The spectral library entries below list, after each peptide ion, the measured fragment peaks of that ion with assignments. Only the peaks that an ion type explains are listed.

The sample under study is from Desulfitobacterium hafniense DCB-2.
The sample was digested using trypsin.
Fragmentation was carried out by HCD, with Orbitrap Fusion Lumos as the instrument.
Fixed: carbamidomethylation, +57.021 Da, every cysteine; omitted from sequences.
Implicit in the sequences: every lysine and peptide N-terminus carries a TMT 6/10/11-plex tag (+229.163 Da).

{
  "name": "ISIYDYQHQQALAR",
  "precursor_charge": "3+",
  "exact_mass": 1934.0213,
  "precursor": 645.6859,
  "data": {"101.072": [0.076, "immonium Q"],"110.072": [0.584, "immonium H"],"136.077": [0.935, "immonium Y"],"157.135": [0.037, "int. AL-28"],"158.094": [0.086, "y1-17"],"173.130": [0.079, "int. SI-28"],"175.121": [0.329, "y1"],"185.130": [0.036, "int. AL"],"200.105": [0.033, "int. QA"],"201.125": [0.037, "int. SI"],"229.132": [0.104, "y2-17"],"230.172": [0.302, "cleaved tag"],"246.158": [0.106, "y2"],"251.105": [0.091, "int. YD-28"],"257.127": [0.043, "int. QQ"],"266.127": [0.151, "int. QH"],"279.100": [0.129, "int. YD"],"292.132": [0.034, "int. YQ"],"313.190": [0.037, "int. QAL"],"315.263": [0.147, "a1"],"328.165": [0.056, "int. QQA"],"342.217": [0.043, "y3-17"],"343.258": [0.237, "b1"],"359.244": [0.084, "y3"],"394.187": [0.052, "int. QHQ"],"402.296": [0.032, "a2"],"412.235": [0.157, "y7^2"],"412.280": [0.049, "b2-18"],"413.255": [0.022, "y4-17"],"429.193": [0.026, "int. YQH"],"430.289": [0.435, "b2"],"465.226": [0.044, "int. HQQA"],"467.755": [0.032, "y8-17^2"],"515.381": [0.137, "a3"],"525.366": [0.076, "b3-18"],"541.315": [0.078, "y5-17"],"543.377": [0.489, "b3"],"558.342": [0.368, "y5"],"625.332": [0.034, "b8^2"],"640.013": [0.026, "p-17^3"],"669.376": [0.149, "y6-17"],"678.447": [0.034, "a4"],"686.402": [0.538, "y6"],"689.361": [0.038, "b9^2"],"689.863": [0.043, "b9^2 M+1"],"706.442": [0.165, "b4"],"753.391": [0.026, "b10^2"],"753.893": [0.032, "b10^2 M+1"],"806.436": [0.041, "y7-17"],"821.470": [1.000, "b5"],"823.465": [0.463, "y7"],"934.496": [0.061, "y8-17"],"951.522": [0.066, "y8"],"956.540": [0.056, "a6"],"984.535": [0.152, "b6"],"1084.599": [0.047, "a7"],"1112.595": [0.142, "b7"],"1229.615": [0.032, "y10"],"1392.680": [0.025, "y11"],"1393.682": [0.029, "y11 M+1"]}
}
Probability correct: 0.99

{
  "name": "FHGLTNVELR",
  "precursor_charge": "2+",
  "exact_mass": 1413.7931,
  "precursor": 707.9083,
  "data": {"110.072": [0.227, "immonium H"],"112.088": [0.029, "immonium R-17"],"158.094": [0.139, "y1-17"],"175.120": [0.534, "y1"],"186.125": [0.043, "int. NV-28"],"195.089": [0.148, "int. HG"],"214.120": [0.030, "int. NV"],"215.141": [0.039, "int. LT"],"216.099": [0.064, "int. TN"],"230.172": [1.000, "cleaved tag"],"271.178": [0.146, "y2-17"],"288.205": [0.773, "y2"],"308.174": [0.077, "int. HGL"],"315.169": [0.037, "int. TNV"],"349.247": [0.362, "a1"],"377.242": [0.521, "b1"],"384.227": [0.215, "b5-18^2"],"386.206": [0.035, "int. GLTN"],"393.232": [0.089, "b5^2"],"409.223": [0.035, "int. HGLT"],"417.249": [0.062, "y3"],"441.249": [0.176, "b6-18^2"],"441.742": [0.037, "b6-17^2"],"450.254": [0.305, "b6^2"],"486.307": [0.166, "a2"],"499.289": [0.032, "y4-17"],"499.789": [0.133, "b7^2"],"514.302": [0.284, "b2"],"516.318": [0.074, "y4"],"519.792": [0.103, "y9^2"],"555.797": [0.034, "b8-17^2"],"564.310": [0.060, "b8^2"],"571.324": [0.330, "b3"],"613.335": [0.084, "y5-17"],"630.361": [0.081, "y5"],"656.413": [0.099, "a4"],"684.408": [0.203, "b4"],"698.904": [0.060, "p-18^2"],"731.410": [0.147, "y6"],"767.446": [0.059, "b5-18"],"785.457": [0.092, "b5"],"844.495": [0.124, "y7"],"871.506": [0.045, "a6"],"881.490": [0.055, "b6-18"],"884.490": [0.043, "y8-17"],"899.500": [0.391, "b6"],"901.517": [0.754, "y8"],"970.574": [0.116, "a7"],"998.569": [0.163, "b7"],"1020.566": [0.031, "y9-18"],"1021.550": [0.089, "y9-17"],"1038.576": [0.719, "y9"],"1099.616": [0.068, "a8"],"1127.613": [0.262, "b8"]}
}
Probability correct: 0.99